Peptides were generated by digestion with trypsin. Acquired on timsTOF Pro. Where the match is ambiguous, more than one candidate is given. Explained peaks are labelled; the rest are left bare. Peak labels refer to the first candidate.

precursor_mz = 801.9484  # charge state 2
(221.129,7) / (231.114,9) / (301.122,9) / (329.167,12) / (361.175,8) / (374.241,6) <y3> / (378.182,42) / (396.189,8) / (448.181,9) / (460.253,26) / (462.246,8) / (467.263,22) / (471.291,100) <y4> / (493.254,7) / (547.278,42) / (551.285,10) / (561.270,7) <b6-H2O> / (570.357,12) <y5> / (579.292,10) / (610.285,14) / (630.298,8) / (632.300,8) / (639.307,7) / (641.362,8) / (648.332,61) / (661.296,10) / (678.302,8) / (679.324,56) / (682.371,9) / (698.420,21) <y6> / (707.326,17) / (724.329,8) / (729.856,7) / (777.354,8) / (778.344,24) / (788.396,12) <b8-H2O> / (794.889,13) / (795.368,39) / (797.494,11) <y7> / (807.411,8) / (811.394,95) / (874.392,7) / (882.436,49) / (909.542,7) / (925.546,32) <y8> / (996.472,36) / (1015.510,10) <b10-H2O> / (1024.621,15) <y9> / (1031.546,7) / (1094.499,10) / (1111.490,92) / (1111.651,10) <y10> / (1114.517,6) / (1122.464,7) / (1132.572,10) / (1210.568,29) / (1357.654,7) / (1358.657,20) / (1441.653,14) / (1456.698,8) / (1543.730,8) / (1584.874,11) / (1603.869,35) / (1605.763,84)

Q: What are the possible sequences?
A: AGLSYSVQVQVPLNK 0.99

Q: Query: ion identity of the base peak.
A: It is y4 at m/z 471.291: the last 4 residues (PLNK), charge 1+.

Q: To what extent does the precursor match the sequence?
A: The theoretical value, m/z 801.9461, yields a relative error of +2.8 ppm.

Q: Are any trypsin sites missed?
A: None present.

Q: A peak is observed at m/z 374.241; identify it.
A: Assignment for m/z 374.241: y3, i.e. the last 3 residues (LNK), charge 1+.